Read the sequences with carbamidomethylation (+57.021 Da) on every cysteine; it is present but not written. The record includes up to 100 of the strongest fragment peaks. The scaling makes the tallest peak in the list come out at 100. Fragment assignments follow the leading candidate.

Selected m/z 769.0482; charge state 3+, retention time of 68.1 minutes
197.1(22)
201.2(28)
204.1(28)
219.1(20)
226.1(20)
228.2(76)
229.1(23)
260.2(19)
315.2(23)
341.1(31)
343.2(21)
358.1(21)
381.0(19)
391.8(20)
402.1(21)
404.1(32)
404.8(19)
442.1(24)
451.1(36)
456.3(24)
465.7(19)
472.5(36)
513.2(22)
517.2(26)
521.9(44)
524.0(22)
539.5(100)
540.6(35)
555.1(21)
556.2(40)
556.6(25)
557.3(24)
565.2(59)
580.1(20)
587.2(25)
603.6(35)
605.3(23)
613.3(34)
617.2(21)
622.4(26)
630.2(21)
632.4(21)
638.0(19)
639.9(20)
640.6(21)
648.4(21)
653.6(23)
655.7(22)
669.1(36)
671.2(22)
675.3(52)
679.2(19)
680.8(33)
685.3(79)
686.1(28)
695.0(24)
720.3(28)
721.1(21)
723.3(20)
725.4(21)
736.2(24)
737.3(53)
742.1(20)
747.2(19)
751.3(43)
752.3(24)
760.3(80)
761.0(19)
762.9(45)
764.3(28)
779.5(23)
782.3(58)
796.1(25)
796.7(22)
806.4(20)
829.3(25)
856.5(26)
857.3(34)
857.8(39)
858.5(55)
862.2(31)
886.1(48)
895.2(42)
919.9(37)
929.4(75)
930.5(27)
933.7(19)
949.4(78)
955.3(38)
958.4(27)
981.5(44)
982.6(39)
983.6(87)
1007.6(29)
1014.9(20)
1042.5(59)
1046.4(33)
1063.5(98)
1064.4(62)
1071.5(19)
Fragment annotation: y2 +GK = 204.1, y4 +AE = 404.1, y5 +L = 517.2, y8 +TED = 862.2, y9 +S = 949.4, y10 +N = 1063.5, y18^2 = 955.3, b7 = 685.3, b7^2 = 343.2, b8 +P = 782.3, b8^2 = 391.8, b9 +F = 929.4, b10 +L = 1042.5, b10^2 = 521.9, b11^2 +S = 565.2, b17^2 = 895.2, y3-18 = 315.2, y6 or y12^2 = 632.4, b9 iso1 = 930.5, y10 iso1 = 1064.4
Suggested sequence: RPAASSDPFLSLNSTEDLAEGK
Match confidence: 99%
Modified residues: none; Molecular formula: C98H157N27O37; Bonds covered: 12 of 21; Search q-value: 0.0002; Observed mass: 2304.123 Da; Residues the ladder does not order: R1-A4, S5-D7, T15-D17, A19-E20, G21-K22

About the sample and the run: Material from Mus musculus was analysed. Sample details: material: oncogene-expressing (E1A, HRas G12V) mouse embryonic fibroblasts; genotype: control shRNA (Renilla); medium: DMEM with 10% FBS. The enzyme used for digestion was trypsin. Mass spectrometer: Orbitrap Eclipse. Fragmentation method: HCD. The fragment scans are low resolution (about ±0.5 m/z).